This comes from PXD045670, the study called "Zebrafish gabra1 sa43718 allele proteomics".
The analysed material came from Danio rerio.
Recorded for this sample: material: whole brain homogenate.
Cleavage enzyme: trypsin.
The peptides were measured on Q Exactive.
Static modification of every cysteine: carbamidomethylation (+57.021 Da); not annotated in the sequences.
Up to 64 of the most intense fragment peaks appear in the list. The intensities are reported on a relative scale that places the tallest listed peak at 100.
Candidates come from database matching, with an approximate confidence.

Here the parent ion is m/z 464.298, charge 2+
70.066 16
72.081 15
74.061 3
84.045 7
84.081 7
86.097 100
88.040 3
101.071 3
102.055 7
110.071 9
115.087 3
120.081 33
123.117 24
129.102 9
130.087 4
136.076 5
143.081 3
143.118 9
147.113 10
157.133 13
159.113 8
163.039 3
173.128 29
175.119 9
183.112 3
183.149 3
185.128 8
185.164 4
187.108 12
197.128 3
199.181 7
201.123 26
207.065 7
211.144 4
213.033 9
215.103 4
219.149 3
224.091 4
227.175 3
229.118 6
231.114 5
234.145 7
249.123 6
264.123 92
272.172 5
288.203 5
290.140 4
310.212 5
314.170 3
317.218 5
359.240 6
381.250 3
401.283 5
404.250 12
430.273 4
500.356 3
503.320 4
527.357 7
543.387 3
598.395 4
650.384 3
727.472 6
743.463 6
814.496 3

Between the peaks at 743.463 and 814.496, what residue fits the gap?
Gap of 71.033 observed, consistent with residue mass 71.037 for alanine (A).

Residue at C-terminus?
Lysine, written K.

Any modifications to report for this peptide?
No, nothing to report.

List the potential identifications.
LAAEILGIK (99%)

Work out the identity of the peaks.
147.113 = y1 | 317.218 = y3 | 543.387 = y5 | 743.463 = y7 | 814.496 = y8 | 185.128 = b2 | 129.102 = y1-18 | 130.087 = y1-17 | 650.384 = b7-18 | 157.133 = a2 | 314.170 = internal-AEI | 84.045 = immonium E-18 | 84.081 = immonium K-17 | 86.097 = immonium L/I | 102.055 = immonium E

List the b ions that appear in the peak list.
b2.

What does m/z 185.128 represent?
m/z 185.128 corresponds to b2, i.e. the first 2 residues (LA), charge 1+.